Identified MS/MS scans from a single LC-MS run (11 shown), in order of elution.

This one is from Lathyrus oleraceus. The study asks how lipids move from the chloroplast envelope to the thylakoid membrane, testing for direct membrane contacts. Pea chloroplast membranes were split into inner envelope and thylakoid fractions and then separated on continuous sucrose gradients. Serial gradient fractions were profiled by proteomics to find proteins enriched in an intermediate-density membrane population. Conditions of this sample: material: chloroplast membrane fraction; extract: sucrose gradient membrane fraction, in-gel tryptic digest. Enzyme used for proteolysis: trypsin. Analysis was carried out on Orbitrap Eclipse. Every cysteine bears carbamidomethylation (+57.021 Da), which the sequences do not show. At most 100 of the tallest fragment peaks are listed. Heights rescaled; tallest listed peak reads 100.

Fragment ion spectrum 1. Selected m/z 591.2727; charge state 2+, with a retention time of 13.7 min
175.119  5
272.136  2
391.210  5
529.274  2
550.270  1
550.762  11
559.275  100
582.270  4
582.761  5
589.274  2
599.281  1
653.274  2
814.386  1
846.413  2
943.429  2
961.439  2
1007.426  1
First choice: RDFM(ox)SPQER
Match confidence: highly likely
Precursor mass error: +1.1 ppm; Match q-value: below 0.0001; Organism: Pisum sativum; Neutral mass: 1180.531 Da
What each peak is: 175.119: y1 | 272.136: b2 | 391.210: a3 | 529.274: y4 | 559.275: prec-CH4SO++ | 582.270: prec-H2O++ | 582.761: prec-NH3++ | 589.274: b5-CH4SO | 599.281: y5-NH3 | 653.274: b5 | 814.386: b7-CH4SO | 846.413: y7-CH4SO | 943.429: b8-CH4SO | 961.439: y8-CH4SO | 1007.426: b8

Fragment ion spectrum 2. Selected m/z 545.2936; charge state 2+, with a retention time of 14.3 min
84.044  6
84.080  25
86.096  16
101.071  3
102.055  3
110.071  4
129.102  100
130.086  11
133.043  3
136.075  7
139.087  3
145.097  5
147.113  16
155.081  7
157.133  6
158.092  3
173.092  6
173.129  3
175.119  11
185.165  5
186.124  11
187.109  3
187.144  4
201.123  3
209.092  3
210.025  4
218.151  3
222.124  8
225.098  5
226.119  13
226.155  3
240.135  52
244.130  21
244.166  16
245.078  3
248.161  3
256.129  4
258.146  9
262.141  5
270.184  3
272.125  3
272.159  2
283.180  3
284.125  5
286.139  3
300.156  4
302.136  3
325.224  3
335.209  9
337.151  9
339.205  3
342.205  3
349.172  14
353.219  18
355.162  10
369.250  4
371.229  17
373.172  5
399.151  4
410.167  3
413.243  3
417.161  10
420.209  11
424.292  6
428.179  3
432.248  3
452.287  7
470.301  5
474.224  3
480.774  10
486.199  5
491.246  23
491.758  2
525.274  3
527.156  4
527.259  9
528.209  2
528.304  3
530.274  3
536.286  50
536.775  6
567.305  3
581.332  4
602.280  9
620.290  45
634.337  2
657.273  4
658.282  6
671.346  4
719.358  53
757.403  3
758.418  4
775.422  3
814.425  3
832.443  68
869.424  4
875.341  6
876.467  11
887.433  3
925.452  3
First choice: EKLVEAASDK
Match confidence: almost certain
Precursor mass error: +1.2 ppm; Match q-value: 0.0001; Neutral mass: 1088.573 Da
What each peak is: 84.044: imm. E-H2O | 84.080: imm. K-NH3 | 86.096: imm. L/I | 102.055: a1 | 129.102: y1-H2O | 130.086: y1-NH3 | 147.113: y1 | 240.135: b2-H2O | 244.130: y2-H2O | 258.146: b2 | 262.141: y2 | 272.125: int EAA | 300.156: int VEA | 302.136: y6-NH3++ | 342.205: int LVE | 349.172: y3 | 353.219: b3-H2O | 371.229: b3 | 413.243: int LVEA | 420.209: y4 | 452.287: b4-H2O | 470.301: b4 | 474.224: y5-NH3 | 480.774: y9++ | 491.246: y5 | 536.286: prec-H2O++ | 581.332: b5-H2O | 602.280: y6-H2O | 620.290: y6 | 719.358: y7 | 814.425: y8-H2O | 832.443: y8

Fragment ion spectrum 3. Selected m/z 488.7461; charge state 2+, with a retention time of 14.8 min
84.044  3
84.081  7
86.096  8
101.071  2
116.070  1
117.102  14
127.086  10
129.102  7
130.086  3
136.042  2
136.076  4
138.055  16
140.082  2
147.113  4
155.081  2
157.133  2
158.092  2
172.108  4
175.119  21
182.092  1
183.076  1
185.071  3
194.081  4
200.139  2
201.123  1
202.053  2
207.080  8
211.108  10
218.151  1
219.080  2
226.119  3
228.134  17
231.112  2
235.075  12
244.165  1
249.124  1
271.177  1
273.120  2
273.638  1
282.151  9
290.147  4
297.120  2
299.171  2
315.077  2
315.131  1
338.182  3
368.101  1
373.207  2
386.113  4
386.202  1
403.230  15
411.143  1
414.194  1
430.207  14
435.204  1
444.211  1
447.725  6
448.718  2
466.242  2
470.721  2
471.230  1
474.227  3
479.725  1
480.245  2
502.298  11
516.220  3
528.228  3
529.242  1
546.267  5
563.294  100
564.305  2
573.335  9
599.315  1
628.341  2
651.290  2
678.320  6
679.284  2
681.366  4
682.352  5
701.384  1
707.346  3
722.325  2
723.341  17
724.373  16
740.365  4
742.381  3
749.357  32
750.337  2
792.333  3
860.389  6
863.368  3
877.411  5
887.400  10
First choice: VQADPQYR
Match confidence: almost certain
Precursor mass error: +0.3 ppm; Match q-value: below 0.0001; Organism: Pisum sativum; Neutral mass: 975.478 Da
What each peak is: 84.044: imm. Q-NH3 | 101.071: imm. Q | 136.076: imm. Y | 158.092: y1-NH3 | 175.119: y1 | 200.139: a2 | 211.108: b2-NH3 | 226.119: int PQ | 228.134: b2 | 271.177: a3 | 273.638: y4-NH3++ | 282.151: y4++ | 299.171: b3 | 315.131: int QAD | 338.182: y2 | 386.202: a4 | 414.194: b4 | 430.207: y7-H2O++ | 466.242: y3 | 546.267: y4-NH3 | 563.294: y4 | 678.320: y5 | 749.357: y6 | 860.389: y7-NH3 | 877.411: y7

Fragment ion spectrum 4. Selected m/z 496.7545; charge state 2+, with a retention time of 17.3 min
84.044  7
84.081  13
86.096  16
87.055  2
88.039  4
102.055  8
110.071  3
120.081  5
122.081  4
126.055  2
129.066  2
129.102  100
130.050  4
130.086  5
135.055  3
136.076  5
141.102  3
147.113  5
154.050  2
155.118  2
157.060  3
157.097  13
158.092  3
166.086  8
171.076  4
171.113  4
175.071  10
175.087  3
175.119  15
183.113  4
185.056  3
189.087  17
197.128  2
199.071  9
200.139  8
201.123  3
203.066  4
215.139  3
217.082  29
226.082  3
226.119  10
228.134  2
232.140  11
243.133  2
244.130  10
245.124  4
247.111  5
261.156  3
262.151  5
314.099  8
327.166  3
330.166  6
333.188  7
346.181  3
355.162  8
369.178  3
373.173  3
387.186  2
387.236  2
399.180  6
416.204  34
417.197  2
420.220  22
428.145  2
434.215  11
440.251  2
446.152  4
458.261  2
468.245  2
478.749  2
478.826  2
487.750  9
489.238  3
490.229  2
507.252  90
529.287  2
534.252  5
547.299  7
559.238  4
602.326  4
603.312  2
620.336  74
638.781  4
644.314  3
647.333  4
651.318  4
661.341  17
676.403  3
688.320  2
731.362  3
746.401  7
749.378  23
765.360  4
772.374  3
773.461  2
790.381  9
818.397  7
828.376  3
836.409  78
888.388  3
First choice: GVSELSSASR
Match confidence: almost certain
Precursor mass error: +1.0 ppm; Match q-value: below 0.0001; Organism: Pisum sativum; Neutral mass: 991.494 Da
What each peak is: 84.044: imm. E-H2O | 86.096: imm. L/I | 102.055: imm. E | 129.102: a2 | 157.060: int SS-H2O | 157.097: b2 | 158.092: y1-NH3 | 175.071: int SS | 175.119: y1 | 183.113: int LS-H2O | 189.087: int SE-CO | 199.071: int SE-H2O | 201.123: int LS | 215.139: int EL-CO | 217.082: int SE | 226.119: b3-H2O | 243.133: int EL | 244.130: b3 | 245.124: y2-NH3 | 262.151: y2 | 330.166: int SEL | 333.188: y3 | 355.162: b4-H2O | 373.173: b4 | 417.197: int SELS | 420.220: y4 | 468.245: y9++ | 487.750: prec-H2O++ | 489.238: y5-H2O | 490.229: y5-NH3 | 507.252: y5 | 602.326: y6-H2O | 603.312: y6-NH3 | 620.336: y6 | 731.362: b8 | 749.378: y7 | 818.397: b9 | 836.409: y8

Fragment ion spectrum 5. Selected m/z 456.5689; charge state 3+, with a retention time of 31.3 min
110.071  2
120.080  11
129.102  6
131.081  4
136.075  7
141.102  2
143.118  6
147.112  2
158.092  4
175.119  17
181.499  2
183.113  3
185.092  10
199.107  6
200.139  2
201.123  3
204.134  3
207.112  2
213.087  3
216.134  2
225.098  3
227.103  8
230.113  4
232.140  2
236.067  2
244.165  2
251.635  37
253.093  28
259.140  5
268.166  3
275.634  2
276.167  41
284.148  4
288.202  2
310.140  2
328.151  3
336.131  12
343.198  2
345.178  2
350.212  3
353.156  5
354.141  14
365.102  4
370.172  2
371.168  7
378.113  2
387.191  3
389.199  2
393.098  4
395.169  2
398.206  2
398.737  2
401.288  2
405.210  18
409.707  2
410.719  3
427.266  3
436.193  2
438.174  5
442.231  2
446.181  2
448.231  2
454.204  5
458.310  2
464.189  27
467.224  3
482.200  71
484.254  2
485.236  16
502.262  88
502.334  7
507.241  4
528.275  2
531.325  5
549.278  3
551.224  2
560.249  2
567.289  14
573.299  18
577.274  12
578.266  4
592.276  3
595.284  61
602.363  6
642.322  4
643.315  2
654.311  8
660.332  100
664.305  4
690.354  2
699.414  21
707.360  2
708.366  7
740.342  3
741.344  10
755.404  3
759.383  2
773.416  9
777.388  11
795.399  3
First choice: DHTQILSAPETR
Match confidence: almost certain
Precursor mass error: +0.6 ppm; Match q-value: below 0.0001; Organism: Pisum sativum; Neutral mass: 1366.685 Da
What each peak is: 110.071: imm. H | 158.092: y1-NH3 | 175.119: y1 | 183.113: int LS-H2O | 199.107: int PE-CO | 201.123: int LS | 225.098: a2 | 227.103: int PE | 230.113: int TQ | 251.635: y4++ | 253.093: b2 | 259.140: y2-NH3 | 276.167: y2 | 310.140: int PET-H2O | 328.151: int PET | 336.131: b3-H2O | 343.198: int TQI | 354.141: b3 | 389.199: b7-H2O++ | 398.206: b7++ | 405.210: y3 | 454.204: a4 | 464.189: b4-H2O | 482.200: b4 | 484.254: y4-H2O | 485.236: y4-NH3 | 502.262: y4 | 567.289: a5 | 573.299: y5 | 577.274: b5-H2O | 595.284: b5 | 642.322: y6-H2O | 660.332: y6 | 690.354: b6-H2O | 708.366: b6 | 755.404: y7-H2O | 773.416: y7 | 777.388: b7-H2O | 795.399: b7

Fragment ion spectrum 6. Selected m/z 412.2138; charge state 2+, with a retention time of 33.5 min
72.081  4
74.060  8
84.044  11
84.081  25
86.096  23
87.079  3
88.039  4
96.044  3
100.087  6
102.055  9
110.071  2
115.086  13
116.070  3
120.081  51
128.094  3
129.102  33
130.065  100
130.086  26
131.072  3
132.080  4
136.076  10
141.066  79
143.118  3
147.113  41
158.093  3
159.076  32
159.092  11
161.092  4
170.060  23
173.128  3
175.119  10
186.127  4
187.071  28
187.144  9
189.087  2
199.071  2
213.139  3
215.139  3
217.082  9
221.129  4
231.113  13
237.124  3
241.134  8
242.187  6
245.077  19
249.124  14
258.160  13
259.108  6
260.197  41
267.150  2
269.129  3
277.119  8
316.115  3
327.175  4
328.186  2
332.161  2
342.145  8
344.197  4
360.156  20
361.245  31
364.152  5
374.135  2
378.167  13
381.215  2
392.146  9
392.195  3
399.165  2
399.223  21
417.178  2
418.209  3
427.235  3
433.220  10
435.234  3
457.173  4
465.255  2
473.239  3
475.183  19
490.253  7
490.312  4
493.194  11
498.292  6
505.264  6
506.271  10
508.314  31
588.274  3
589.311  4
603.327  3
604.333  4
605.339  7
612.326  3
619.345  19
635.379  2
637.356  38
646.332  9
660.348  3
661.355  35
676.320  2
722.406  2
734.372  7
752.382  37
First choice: ADEFTLK
Match confidence: almost certain
Precursor mass error: +0.9 ppm; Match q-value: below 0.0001; Neutral mass: 822.413 Da
What each peak is: 74.060: imm. T | 84.044: imm. E-H2O | 84.081: imm. K-NH3 | 86.096: imm. L/I | 88.039: imm. D | 102.055: imm. E | 120.081: imm. F | 129.102: y1-H2O | 130.086: y1-NH3 | 147.113: y1 | 159.076: a2 | 187.071: b2 | 242.187: y2-H2O | 260.197: y2 | 316.115: b3 | 360.156: int EFT-H2O | 361.245: y3 | 374.135: int DEF-H2O | 378.167: int EFT | 392.146: int DEF | 493.194: int DEFT | 508.314: y4 | 619.345: y5-H2O | 637.356: y5 | 734.372: y6-H2O | 752.382: y6

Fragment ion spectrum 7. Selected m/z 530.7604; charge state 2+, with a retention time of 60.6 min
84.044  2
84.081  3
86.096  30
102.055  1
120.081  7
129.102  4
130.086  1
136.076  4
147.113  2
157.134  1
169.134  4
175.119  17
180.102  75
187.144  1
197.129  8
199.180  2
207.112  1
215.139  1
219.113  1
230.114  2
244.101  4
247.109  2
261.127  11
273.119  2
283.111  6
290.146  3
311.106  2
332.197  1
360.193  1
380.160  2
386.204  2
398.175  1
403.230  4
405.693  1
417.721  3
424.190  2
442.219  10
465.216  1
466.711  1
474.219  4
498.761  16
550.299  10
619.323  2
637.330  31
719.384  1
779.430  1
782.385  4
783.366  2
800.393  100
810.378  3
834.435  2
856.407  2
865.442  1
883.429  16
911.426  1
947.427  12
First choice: IM(ox)YSFLDR
Match confidence: almost certain
Precursor mass error: +0.3 ppm; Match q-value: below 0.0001; Organism: Pisum sativum; Neutral mass: 1059.506 Da
What each peak is: 86.096: imm. L/I | 120.081: imm. F | 136.076: imm. Y | 175.119: y1 | 197.129: b2-CH4SO | 261.127: b2 | 273.119: y2-NH3 | 283.111: int M(ox)Y-CO | 290.146: y2 | 311.106: int M(ox)Y | 360.193: b3-CH4SO | 386.204: y3-NH3 | 403.230: y3 | 424.190: b3 | 442.219: y7-CH4SO++ | 465.216: y7-H2O++ | 474.219: y7++ | 498.761: prec-CH4SO++ | 550.299: y4 | 619.323: y5-H2O | 637.330: y5 | 782.385: y6-H2O | 783.366: y6-NH3 | 800.393: y6 | 883.429: y7-CH4SO | 947.427: y7

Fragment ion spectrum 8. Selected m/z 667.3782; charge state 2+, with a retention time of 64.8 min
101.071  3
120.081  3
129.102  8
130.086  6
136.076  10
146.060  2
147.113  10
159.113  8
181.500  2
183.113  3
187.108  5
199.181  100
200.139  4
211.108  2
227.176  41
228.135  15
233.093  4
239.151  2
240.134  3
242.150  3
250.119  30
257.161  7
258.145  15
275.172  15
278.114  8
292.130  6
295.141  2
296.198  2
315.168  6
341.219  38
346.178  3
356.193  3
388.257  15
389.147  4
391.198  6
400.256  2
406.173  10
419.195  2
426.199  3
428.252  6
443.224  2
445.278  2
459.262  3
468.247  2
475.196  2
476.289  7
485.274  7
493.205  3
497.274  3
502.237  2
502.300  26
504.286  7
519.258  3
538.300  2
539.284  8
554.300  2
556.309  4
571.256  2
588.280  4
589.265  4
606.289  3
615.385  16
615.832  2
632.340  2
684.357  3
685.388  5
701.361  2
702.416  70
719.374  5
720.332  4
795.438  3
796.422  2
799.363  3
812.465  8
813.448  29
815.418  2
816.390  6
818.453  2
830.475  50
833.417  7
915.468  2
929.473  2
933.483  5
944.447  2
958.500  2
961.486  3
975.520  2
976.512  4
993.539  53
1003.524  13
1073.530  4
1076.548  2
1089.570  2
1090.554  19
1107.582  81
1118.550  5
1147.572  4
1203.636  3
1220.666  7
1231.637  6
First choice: LLNYQSLNLQK
Match confidence: almost certain
Precursor mass error: +1.3 ppm; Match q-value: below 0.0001; Organism: Pisum sativum; Neutral mass: 1332.742 Da
What each peak is: 101.071: imm. Q | 129.102: y1-H2O | 130.086: y1-NH3 | 136.076: imm. Y | 147.113: y1 | 199.181: a2 | 200.139: int LN-CO | 227.176: b2 | 228.135: int LN | 242.150: int LQ | 250.119: int NY-CO | 257.161: y2-H2O | 258.145: y2-NH3 | 275.172: y2 | 278.114: int NY | 292.130: int YQ | 315.168: int SLN | 341.219: b3 | 356.193: int NLQ | 388.257: y3 | 391.198: int LNY | 406.173: int NYQ | 428.252: int SLNL | 443.224: int QSLN | 476.289: a4 | 485.274: y4-NH3 | 493.205: int NYQS | 497.274: y8++ | 502.300: y4 | 504.286: b4 | 519.258: int LNYQ | 554.300: y9++ | 615.385: y5 | 632.340: b5 | 685.388: y6-NH3 | 701.361: b6-H2O | 702.416: y6 | 719.374: b6 | 812.465: y7-H2O | 813.448: y7-NH3 | 830.475: y7 | 929.473: b8-NH3 | 975.520: y8-H2O | 976.512: y8-NH3 | 993.539: y8 | 1089.570: y9-H2O | 1090.554: y9-NH3 | 1107.582: y9 | 1203.636: y10-NH3 | 1220.666: y10

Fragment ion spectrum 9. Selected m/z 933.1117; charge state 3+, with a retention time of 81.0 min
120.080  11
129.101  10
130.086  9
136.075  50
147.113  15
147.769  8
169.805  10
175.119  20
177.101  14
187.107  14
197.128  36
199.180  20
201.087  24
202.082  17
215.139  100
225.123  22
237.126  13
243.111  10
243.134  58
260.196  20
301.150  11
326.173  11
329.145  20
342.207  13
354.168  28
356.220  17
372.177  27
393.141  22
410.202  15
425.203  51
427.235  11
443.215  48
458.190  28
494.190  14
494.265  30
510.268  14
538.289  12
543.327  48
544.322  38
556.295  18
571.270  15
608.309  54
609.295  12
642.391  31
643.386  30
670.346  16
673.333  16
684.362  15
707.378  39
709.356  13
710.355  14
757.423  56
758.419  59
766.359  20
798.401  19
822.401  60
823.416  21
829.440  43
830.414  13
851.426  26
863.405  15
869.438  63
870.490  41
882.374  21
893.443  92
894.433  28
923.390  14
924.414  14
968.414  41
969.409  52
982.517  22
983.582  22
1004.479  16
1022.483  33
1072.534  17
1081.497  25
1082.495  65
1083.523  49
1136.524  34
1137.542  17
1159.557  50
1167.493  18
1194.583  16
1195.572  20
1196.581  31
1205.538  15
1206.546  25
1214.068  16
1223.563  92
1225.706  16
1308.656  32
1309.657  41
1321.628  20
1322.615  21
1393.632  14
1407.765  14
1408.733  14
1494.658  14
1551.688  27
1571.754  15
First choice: EIEALGGQALTYGGDVSNEADVNSM(ox)IK
Match confidence: almost certain
Precursor mass error: +0.3 ppm; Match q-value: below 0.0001; Organism: Pisum sativum; Neutral mass: 2796.313 Da
What each peak is: 129.101: y1-H2O | 130.086: y1-NH3 | 136.075: imm. Y | 147.113: y1 | 187.107: int VS | 201.087: int EA | 202.082: int SN | 215.139: a2 | 225.123: b2-H2O | 243.111: int GGQ | 243.134: b2 | 260.196: y2 | 301.150: int VSN | 354.168: b3-H2O | 372.177: b3 | 393.141: int YGGD | 425.203: b4-H2O | 443.215: b4 | 494.265: y4 | 538.289: b5-H2O | 556.295: b5 | 608.309: y5 | 670.346: b7 | 707.378: y6 | 798.401: b8 | 822.401: y7 | 829.440: y8-CH4SO | 851.426: b9-H2O | 869.438: b9 | 893.443: y8 | 982.517: b10 | 1004.479: y9-H2O | 1022.483: y9 | 1072.534: y10-CH4SO | 1136.524: y10 | 1159.557: y11-CH4SO | 1205.538: y11-H2O | 1206.546: y11-NH3 | 1223.563: y11 | 1322.615: y12 | 1494.658: y14 | 1551.688: y15
Likely also present: VNDEVLLLSDGNGDFTR [z=2] - 175.119: y1 | 329.145: b3 | 458.190: b4 | 1081.497: y10 | 1194.583: y11

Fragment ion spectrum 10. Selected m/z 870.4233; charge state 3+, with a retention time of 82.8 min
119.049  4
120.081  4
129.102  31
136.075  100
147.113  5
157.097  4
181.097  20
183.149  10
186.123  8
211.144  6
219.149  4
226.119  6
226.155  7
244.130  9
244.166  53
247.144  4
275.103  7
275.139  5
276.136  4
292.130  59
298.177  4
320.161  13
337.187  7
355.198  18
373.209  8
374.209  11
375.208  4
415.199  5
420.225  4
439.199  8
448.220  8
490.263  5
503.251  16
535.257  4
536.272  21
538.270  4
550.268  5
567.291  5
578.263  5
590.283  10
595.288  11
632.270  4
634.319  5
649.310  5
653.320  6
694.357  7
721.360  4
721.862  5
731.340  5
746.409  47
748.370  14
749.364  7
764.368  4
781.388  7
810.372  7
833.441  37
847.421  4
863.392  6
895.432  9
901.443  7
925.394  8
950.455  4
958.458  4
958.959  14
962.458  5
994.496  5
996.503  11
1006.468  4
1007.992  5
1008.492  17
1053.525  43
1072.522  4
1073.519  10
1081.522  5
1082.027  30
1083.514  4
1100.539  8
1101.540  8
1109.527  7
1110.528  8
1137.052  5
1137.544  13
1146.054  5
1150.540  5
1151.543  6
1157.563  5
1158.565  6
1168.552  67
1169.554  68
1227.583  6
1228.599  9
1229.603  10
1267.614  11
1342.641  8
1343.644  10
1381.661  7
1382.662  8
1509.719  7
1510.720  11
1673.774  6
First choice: GVYQFVDKYGANVDGYSPIYEPK
Match confidence: almost certain
Precursor mass error: -0.2 ppm; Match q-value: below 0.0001; Organism: Pisum sativum; Neutral mass: 2608.248 Da
What each peak is: 120.081: imm. F | 129.102: a2 | 136.075: imm. Y | 147.113: y1 | 157.097: b2 | 183.149: int PI-CO | 211.144: int PI | 219.149: int FV-CO | 226.155: y2-H2O | 244.130: int DK | 244.166: y2 | 247.144: int FV | 276.136: int QF | 292.130: int YQ | 298.177: int SPI | 320.161: b3 | 355.198: y3-H2O | 373.209: y3 | 374.209: int PIY | 420.225: a4 | 439.199: int YQF | 448.220: b4 | 490.263: int FVDK | 503.251: int PIYE | 536.272: y4 | 538.270: int VYQF | 567.291: a5 | 578.263: b5-NH3 | 595.288: b5 | 634.319: y11++ | 694.357: b6 | 721.360: b13++ | 721.862: b13++ 13C | 746.409: y6 | 833.441: y7 | 958.458: y17++ | 996.503: y8 | 1007.992: y18++ | 1053.525: y9 | 1072.522: y19-H2O++ | 1081.522: y19++ | 1083.514: b9-NH3 | 1100.539: b9 | 1101.540: b9 13C | 1110.528: b20-NH3++ | 1137.052: y20-NH3++ | 1137.544: y20-NH3++ 13C | 1150.540: y10-H2O | 1151.543: y10-H2O 13C | 1157.563: b10 | 1158.565: b10 13C | 1168.552: y10 | 1169.554: y10 13C | 1228.599: b11 | 1229.603: b11 13C | 1267.614: y11 | 1342.641: b12 | 1343.644: b12 13C | 1381.661: y12 | 1382.662: y12 13C | 1509.719: y14 | 1510.720: y14 13C

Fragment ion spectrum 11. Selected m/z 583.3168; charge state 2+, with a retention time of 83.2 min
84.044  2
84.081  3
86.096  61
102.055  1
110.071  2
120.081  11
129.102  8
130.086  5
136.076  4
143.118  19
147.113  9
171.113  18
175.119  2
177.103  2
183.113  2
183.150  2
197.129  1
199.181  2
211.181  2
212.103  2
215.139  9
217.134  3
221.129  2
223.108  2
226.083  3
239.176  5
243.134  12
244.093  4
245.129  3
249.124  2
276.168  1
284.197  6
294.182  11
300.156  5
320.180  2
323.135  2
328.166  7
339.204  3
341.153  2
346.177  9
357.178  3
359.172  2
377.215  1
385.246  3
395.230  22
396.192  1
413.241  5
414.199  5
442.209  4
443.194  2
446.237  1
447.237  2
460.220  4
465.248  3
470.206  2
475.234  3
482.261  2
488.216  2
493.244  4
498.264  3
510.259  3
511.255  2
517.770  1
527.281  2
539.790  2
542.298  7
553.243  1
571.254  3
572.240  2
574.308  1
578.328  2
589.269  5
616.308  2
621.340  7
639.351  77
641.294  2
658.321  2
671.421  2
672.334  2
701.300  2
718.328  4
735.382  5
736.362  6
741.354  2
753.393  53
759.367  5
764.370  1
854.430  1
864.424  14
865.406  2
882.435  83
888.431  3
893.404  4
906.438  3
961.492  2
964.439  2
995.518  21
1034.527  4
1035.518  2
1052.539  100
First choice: IGIENPFTFK
Match confidence: almost certain
Precursor mass error: +1.0 ppm; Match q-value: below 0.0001; Organism: Pisum sativum; Neutral mass: 1164.619 Da
What each peak is: 84.044: imm. E-H2O | 84.081: imm. K-NH3 | 86.096: imm. L/I | 102.055: imm. E | 120.081: imm. F | 129.102: y1-H2O | 130.086: y1-NH3 | 143.118: a2 | 147.113: y1 | 171.113: b2 | 212.103: int NP | 215.139: int IE-CO | 217.134: int PF-CO | 221.129: int FT-CO | 226.083: int EN-H2O | 243.134: int IE | 244.093: int EN | 245.129: int PF | 249.124: int FT | 284.197: b3 | 294.182: y2 | 300.156: int GIE | 320.180: y5++ | 328.166: int PFT-H2O | 346.177: int PFT | 357.178: int IEN | 359.172: int NPF | 377.215: y3-H2O | 385.246: a4 | 395.230: y3 | 396.192: int FTF | 413.241: b4 | 414.199: int GIEN | 460.220: int NPFT | 488.216: int ENPF | 493.244: int PFTF | 498.264: y8++ | 510.259: b5-NH3 | 517.770: y9-H2O++ | 527.281: b5 | 542.298: y4 | 574.308: prec-H2O++ | 621.340: y5-H2O | 639.351: y5 | 735.382: y6-H2O | 736.362: y6-NH3 | 753.393: y6 | 864.424: y7-H2O | 865.406: y7-NH3 | 882.435: y7 | 995.518: y8 | 1034.527: y9-H2O | 1035.518: y9-NH3 | 1052.539: y9